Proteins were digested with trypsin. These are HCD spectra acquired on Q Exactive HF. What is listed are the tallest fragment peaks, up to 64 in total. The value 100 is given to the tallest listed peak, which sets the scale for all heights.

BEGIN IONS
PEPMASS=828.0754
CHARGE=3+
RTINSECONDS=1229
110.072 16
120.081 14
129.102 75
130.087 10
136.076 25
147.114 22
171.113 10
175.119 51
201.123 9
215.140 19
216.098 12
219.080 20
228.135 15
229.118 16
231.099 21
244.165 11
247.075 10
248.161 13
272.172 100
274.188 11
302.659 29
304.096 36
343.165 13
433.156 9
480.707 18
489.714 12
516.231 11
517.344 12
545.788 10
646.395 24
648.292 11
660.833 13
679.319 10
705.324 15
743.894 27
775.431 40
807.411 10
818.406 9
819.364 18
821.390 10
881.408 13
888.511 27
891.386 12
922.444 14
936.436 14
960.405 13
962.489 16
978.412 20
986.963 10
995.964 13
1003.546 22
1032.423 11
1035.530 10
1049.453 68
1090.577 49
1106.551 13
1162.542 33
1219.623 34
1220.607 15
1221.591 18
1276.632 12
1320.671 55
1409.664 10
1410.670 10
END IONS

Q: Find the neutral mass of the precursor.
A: (m/z − 1.00728) × 3 = 2481.204 Da.

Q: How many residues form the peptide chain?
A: The peptide has 22 residues.

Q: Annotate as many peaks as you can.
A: 120.081 immonium F, 175.119 y1, 201.123 internal-DI-CO, 215.140 internal-IT, 216.098 b4-NH3 2+, 229.118 internal-DI, 231.099 internal-TE, 433.156 internal-TESD, 480.707 b9-H2O 2+, 489.714 b9 2+, 516.231 b10-H2O 2+, 517.344 y4, 545.788 y9 2+, 646.395 y5, 648.292 b6, 660.833 y11 2+, 743.894 y13-H2O 2+, 775.431 y6, 888.511 y7, 891.386 b8, 960.405 b9-H2O, 978.412 b9, 1003.546 y8, 1032.423 b10-NH3, 1049.453 b10, 1090.577 y9, 1162.542 b11, 1219.623 y10, 1320.671 y11

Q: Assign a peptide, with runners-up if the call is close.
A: KGDFAEENSAITESDIEETLKR, probability 0.99

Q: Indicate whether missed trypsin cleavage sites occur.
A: Total missed: 2 (after K1 and K21).